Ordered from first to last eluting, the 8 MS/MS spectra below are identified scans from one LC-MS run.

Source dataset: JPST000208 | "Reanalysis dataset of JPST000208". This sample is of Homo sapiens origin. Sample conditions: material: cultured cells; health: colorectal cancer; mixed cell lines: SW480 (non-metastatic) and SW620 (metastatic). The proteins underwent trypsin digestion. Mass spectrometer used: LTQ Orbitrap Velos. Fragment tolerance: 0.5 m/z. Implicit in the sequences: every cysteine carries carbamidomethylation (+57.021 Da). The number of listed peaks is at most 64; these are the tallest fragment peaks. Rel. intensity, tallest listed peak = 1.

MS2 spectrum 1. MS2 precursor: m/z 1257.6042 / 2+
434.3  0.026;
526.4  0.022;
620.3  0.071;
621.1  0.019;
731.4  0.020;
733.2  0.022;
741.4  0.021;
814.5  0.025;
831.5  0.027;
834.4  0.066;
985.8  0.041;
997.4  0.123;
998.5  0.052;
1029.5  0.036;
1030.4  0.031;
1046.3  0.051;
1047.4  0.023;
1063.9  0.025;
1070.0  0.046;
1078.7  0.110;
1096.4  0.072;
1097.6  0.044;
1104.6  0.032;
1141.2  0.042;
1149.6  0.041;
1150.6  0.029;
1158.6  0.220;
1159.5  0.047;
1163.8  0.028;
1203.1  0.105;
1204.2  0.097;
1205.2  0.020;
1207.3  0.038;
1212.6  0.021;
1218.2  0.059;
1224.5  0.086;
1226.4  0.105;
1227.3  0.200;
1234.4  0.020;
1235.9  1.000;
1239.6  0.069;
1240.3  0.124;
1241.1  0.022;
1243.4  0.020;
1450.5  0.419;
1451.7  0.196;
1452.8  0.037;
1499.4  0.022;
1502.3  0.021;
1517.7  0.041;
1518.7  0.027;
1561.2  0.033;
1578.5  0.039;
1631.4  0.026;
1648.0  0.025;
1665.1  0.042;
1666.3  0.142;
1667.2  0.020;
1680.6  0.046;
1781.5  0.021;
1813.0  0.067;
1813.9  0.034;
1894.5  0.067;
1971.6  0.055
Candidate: TPCNAGTFSQPEKVYTLSVSGDR
Chance of being right: 0.99
Organism: Homo sapiens
Interpreted peaks:
y4: 434.3
y6: 620.3
y7: 733.2
y8: 834.4
y9: 997.4
y10: 1096.4
y11: 1224.5
y13: 1450.5
y16: 1813.0
y18++: 985.8
y20++: 1078.7
y21++: 1158.6
b14: 1517.7
b15: 1680.6
b8-H2O: 831.5
b10-H2O: 1046.3
y6 13C: 621.1
y9 13C: 998.5
y10 13C: 1097.6
y13 13C: 1451.7
b14 13C: 1518.7
y16 13C: 1813.9

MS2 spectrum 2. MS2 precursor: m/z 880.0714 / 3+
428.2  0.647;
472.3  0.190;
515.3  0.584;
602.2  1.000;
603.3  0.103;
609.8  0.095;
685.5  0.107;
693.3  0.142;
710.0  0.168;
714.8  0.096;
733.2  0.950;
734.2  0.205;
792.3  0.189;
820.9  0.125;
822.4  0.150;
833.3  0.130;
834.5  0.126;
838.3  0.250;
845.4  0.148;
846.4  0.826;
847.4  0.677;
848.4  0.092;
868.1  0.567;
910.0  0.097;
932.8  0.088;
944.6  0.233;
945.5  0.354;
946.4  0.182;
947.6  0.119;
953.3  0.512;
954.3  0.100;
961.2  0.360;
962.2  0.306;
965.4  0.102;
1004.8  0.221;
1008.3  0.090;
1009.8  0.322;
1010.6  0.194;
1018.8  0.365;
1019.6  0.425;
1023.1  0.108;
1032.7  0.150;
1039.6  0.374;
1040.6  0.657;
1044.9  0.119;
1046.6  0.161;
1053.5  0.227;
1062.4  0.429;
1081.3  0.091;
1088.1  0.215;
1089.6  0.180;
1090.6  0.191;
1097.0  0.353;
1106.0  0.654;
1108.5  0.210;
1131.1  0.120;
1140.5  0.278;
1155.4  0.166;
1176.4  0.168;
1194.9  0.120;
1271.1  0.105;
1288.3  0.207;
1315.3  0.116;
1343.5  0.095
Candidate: SYKAPYTCGGDSDQYVLMSSPVGR
Chance of being right: 0.90
Organism: Homo sapiens
Interpreted peaks:
y4: 428.2
y5: 515.3
y6: 602.2
y7: 733.2
y8: 846.4
y9: 945.5
y10: 1108.5
y18++: 965.4
y19++: 1046.6
b18++: 1018.8
b19++: 1062.4
b20++: 1106.0
y10-H2O: 1090.6
b15-H2O++: 838.3
b17-H2O++: 944.6
b19-H2O++: 1053.5
b20-H2O++: 1097.0
b17++ or b8-H2O: 953.3
y22++ or b22-H2O++: 1194.9
y6 13C: 603.3
y7 13C: 734.2
y9 13C: 946.4

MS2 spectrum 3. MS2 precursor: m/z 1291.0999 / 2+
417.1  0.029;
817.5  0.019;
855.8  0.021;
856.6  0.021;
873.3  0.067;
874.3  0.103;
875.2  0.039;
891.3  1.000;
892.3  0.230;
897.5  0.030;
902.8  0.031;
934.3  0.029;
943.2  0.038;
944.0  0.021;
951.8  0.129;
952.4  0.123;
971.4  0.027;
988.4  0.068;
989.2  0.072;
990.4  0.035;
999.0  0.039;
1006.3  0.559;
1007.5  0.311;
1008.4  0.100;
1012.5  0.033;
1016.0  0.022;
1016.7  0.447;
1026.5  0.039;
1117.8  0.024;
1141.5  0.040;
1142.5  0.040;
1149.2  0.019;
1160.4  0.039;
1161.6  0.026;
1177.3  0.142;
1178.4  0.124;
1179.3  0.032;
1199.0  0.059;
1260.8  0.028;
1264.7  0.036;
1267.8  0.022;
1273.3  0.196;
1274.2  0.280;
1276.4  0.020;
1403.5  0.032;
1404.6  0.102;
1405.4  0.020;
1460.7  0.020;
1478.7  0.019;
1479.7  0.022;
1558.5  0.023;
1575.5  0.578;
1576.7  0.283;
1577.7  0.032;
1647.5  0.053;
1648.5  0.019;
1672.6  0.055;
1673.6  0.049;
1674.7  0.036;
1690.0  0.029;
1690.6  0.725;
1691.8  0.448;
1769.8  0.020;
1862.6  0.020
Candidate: IAYSDEVRNELLGDDGNSSENQR
Chance of being right: 0.99
Organism: Homo sapiens
Interpreted peaks:
y8: 891.3
y9: 1006.3
y13: 1404.6
y15: 1647.5
y17++: 951.8
y18++: 1016.7
y21++: 1199.0
b8: 934.3
b10: 1177.3
b12: 1403.5
b13: 1460.7
b14: 1575.5
b15: 1690.6
y8-H2O: 873.3
y9-H2O: 988.4
y9-NH3: 989.2
y12-NH3: 1274.2
b14-NH3: 1558.5
b15-H2O: 1672.6
y8-NH3 or b16++: 874.3
y12-H2O or b11-NH3: 1273.3
y8 13C: 892.3
y9-NH3 13C: 990.4
y9 13C: 1007.5
b14 13C: 1576.7
y15 13C: 1648.5

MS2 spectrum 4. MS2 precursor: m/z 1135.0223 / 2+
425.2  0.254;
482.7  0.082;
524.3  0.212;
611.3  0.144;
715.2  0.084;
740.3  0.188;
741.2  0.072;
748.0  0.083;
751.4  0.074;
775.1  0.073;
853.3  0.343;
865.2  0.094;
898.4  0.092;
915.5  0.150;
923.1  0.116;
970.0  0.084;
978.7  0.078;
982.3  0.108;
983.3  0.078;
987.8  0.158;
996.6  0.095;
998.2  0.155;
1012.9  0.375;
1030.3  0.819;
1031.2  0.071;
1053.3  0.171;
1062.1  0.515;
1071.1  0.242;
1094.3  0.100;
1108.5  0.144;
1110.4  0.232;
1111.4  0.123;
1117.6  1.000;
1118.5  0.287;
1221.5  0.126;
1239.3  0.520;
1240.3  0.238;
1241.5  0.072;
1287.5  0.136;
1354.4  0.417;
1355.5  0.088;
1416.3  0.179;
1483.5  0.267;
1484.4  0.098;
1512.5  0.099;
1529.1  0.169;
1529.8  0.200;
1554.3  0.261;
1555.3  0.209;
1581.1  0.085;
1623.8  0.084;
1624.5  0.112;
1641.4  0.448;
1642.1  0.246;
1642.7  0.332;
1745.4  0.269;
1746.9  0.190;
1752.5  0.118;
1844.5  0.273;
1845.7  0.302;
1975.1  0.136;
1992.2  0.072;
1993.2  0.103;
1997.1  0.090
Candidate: KQQNESAEDEQELSEVFMK
Chance of being right: 0.99
Organism: Homo sapiens
Interpreted peaks:
y3: 425.2
y4: 524.3
y6: 740.3
y7: 853.3
y8: 982.3
y9: 1110.4
y10: 1239.3
y11: 1354.4
y12: 1483.5
y13: 1554.3
y14: 1641.4
y18++: 1071.1
b6: 715.2
b9: 1030.3
b11: 1287.5
b12: 1416.3
b15: 1745.4
b16: 1844.5
y10-H2O: 1221.5
y14-NH3: 1624.5
b8-NH3: 898.4
b13-NH3: 1512.5
b5-NH3 or y10-H2O++: 611.3
b18++ or y18-H2O++: 1062.1
y6 13C: 741.2
y8 13C: 983.3
b9 13C: 1031.2
y9 13C: 1111.4
y10 13C: 1240.3
y11 13C: 1355.5
y12 13C: 1484.4
y13 13C: 1555.3
b16 13C: 1845.7

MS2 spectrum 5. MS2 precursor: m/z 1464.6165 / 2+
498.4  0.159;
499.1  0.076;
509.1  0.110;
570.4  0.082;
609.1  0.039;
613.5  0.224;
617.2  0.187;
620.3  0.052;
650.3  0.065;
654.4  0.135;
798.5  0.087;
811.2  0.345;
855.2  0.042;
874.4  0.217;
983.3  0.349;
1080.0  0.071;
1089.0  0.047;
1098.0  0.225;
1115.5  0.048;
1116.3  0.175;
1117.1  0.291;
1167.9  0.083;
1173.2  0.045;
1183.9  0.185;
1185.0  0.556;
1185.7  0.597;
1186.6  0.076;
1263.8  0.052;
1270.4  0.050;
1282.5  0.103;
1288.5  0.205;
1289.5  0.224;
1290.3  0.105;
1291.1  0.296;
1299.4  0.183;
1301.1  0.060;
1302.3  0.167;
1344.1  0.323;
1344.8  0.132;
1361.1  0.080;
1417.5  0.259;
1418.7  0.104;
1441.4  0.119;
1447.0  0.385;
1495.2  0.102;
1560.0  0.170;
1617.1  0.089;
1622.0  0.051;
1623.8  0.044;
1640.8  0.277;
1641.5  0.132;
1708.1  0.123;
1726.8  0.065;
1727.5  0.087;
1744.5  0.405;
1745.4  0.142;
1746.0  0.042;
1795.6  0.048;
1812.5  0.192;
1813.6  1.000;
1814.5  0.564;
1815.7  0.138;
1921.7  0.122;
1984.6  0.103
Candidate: HSTSGTDEGEDGDEPDDGSNDVVDLLPR
Chance of being right: 0.90
Organism: Homo sapiens
Interpreted peaks:
y4: 498.4
y5: 613.5
y7: 811.2
y12: 1299.4
y15: 1640.8
y17: 1812.5
y25++: 1302.3
b11: 1116.3
b12: 1173.2
b13: 1288.5
b14: 1417.5
b17: 1744.5
y12-NH3: 1282.5
y15-NH3: 1623.8
y17-NH3: 1795.6
b9-NH3: 855.2
b10-H2O: 983.3
b13-H2O: 1270.4
b20-H2O: 1984.6
b17 13C: 1745.4

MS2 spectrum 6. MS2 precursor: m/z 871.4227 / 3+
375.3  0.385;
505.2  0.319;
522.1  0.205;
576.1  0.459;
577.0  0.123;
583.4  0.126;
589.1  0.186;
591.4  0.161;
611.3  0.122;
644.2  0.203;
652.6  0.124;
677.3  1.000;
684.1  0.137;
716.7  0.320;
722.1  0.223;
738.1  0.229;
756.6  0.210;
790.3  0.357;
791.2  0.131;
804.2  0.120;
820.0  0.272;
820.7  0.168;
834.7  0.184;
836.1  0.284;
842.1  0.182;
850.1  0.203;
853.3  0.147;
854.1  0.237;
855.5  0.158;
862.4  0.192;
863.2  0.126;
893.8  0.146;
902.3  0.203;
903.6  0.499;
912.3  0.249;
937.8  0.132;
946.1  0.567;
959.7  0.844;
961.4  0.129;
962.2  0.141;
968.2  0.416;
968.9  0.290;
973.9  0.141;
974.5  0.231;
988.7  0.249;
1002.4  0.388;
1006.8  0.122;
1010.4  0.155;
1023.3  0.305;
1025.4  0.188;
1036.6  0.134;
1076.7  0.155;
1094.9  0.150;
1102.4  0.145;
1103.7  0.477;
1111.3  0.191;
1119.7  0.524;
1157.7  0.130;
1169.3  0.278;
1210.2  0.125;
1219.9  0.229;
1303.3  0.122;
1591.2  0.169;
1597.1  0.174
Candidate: CDVSFLQSEDGSGKGAALITAVACR
Chance of being right: 0.99
Organism: Homo sapiens
Interpreted peaks:
y4: 505.2
y5: 576.1
y6: 677.3
y7: 790.3
y8: 903.6
y9: 974.5
y11: 1102.4
y13++: 644.2
y15++: 716.7
y19++: 946.1
y20++: 1002.4
y22++: 1119.7
y23++: 1169.3
b3: 375.3
b6: 722.1
b16++: 820.0
b17++: 855.5
b18++: 912.3
b19++: 968.2
b22++: 1103.7
b24++: 1219.9
y5 13C: 577.0
y7 13C: 791.2

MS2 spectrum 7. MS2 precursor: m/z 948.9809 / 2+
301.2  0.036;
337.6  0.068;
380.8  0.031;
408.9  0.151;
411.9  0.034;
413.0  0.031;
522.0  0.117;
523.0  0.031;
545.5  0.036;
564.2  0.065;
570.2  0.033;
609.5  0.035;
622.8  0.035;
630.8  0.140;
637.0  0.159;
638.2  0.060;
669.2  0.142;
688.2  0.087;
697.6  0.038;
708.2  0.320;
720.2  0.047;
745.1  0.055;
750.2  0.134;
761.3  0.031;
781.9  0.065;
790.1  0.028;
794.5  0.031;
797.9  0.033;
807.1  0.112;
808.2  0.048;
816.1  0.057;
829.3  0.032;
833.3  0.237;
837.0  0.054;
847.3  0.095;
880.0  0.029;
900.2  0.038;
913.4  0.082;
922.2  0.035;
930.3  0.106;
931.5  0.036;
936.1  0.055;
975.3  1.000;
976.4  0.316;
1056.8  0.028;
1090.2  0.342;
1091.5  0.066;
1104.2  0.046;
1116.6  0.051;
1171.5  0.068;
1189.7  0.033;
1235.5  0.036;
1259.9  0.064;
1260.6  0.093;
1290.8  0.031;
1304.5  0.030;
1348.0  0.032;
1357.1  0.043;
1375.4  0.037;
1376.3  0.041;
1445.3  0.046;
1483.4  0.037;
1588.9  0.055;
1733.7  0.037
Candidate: [Gln->pyro-Glu]-QLLALDAVDPQGEEKCK
Chance of being right: 0.99
Organism: Homo sapiens
Interpreted peaks:
y4: 564.2
y6: 750.2
y8: 975.3
y9: 1090.2
y11: 1260.6
y11++: 630.8
y12: 1375.4
y12++: 688.2
b4: 408.9
b5: 522.0
b6: 637.0
b7: 708.2
b8: 807.1
b9: 922.2
b8-NH3: 790.1
b14-NH3: 1445.3
b16-NH3: 1733.7
b5 13C: 523.0
b8 13C: 808.2
y8 13C: 976.4

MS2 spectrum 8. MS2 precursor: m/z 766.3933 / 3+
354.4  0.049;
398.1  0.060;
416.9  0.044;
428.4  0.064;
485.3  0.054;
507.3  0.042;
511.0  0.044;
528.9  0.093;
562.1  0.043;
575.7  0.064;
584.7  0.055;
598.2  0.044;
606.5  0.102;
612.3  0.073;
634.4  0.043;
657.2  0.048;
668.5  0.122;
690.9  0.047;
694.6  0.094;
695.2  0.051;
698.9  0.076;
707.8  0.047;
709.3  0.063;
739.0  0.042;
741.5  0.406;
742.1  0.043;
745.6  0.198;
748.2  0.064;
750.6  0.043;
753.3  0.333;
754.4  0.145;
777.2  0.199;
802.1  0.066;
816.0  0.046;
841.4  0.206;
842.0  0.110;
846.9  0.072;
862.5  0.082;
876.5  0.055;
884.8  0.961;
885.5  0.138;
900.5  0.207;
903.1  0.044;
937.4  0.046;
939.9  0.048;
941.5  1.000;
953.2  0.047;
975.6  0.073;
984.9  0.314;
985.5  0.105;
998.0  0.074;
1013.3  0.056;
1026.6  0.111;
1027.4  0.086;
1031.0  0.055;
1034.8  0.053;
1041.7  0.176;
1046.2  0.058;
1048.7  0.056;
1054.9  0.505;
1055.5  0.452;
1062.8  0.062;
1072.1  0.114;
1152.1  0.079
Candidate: TSGGLLSEAPNEKLFFVDTGSK
Chance of being right: 0.90
Organism: Homo sapiens
Interpreted peaks:
y6: 606.5
y7: 753.3
y8: 900.5
y13++: 741.5
y14++: 777.2
y15++: 841.4
y16++: 884.8
y17++: 941.5
y18++: 998.0
y19++: 1026.6
y20++: 1054.9
b11: 1027.4
b5-H2O: 398.1
y7 13C: 754.4